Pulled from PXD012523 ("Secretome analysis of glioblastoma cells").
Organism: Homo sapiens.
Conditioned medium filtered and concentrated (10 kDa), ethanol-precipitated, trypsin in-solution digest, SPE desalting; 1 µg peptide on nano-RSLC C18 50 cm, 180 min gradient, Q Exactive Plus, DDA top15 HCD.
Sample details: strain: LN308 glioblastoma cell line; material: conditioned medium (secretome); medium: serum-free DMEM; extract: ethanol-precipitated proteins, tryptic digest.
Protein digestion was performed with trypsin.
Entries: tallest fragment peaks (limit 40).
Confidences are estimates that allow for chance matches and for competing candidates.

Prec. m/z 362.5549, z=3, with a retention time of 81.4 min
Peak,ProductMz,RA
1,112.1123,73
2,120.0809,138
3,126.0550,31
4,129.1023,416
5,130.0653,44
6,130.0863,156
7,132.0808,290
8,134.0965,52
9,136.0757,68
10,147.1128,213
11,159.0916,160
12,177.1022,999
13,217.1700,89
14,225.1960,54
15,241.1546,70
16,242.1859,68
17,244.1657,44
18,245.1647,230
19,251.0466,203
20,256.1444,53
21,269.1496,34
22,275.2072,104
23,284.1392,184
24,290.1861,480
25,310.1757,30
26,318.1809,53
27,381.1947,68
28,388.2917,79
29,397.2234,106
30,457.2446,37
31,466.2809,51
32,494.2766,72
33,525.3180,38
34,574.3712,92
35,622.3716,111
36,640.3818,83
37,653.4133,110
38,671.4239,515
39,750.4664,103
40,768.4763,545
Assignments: 147.1128 = y1 +K, 275.2072 = y2 +K, 388.2917 = y3 +L, 574.3712 = y4 +W, 671.4239 = y5 +P, 768.4763 = y6 +P, 318.1809 = b2 +[Carbamidomethyl]-FI, 129.1023 = y1-H2O, 130.0863 = y1-NH3, 397.2234 = b3-H2O, 494.2766 = b4-H2O, 177.1022 = a1, 290.1861 = a2, 242.1859 = int LK, 256.1444 = int PW-CO, 284.1392 = int PW, 381.1947 = int PPW, 525.3180 = int PWLK, 622.3716 = int PPWLK, 120.0809 = imm. F, 159.0916 = imm. W
Matches:
  [Carbamidomethyl]-FIPPWLKK (65%)